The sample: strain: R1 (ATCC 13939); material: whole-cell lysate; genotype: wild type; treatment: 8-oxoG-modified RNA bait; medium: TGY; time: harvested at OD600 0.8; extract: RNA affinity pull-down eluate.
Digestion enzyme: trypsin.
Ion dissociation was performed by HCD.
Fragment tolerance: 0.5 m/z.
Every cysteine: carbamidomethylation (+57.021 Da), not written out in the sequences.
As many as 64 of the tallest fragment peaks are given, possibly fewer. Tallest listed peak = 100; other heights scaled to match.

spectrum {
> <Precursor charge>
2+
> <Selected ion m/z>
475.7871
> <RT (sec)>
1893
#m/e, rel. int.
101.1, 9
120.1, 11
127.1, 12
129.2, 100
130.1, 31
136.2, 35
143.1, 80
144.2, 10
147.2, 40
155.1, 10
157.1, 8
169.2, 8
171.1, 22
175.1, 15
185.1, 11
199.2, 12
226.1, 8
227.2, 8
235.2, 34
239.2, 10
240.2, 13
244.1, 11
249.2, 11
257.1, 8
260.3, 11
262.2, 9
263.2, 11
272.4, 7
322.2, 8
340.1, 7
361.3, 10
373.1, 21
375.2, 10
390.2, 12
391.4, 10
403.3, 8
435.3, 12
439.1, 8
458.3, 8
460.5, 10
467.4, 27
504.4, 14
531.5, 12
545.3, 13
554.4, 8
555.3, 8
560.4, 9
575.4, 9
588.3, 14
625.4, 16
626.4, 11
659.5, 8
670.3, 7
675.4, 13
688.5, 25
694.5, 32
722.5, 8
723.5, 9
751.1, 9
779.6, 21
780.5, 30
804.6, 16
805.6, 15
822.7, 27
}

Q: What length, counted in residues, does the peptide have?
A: 8 residues.

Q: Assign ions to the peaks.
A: 147.2 [y1], 260.3 [y2], 460.5 [y4], 531.5 [y5], 694.5 [y6], 822.7 [y7], 804.6 [b7], 129.2 [y1-H2O], 239.2 [b2-H2O], 240.2 [b2-NH3], 403.3 [b3-NH3], 560.4 [b5-H2O], 101.1 [a1], 136.2 [Imm-Y]

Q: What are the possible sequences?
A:
1. KQYASLLK 99%

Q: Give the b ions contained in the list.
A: b7.

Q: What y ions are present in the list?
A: y1, y2, y4, y5, y6 and y7.

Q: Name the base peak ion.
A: The signal at m/z 129.2 corresponds to y1-H2O, namely the last residue (K), charge 1+ after loss of water.

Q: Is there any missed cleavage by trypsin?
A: No cut occurred after K1, so the count is 1.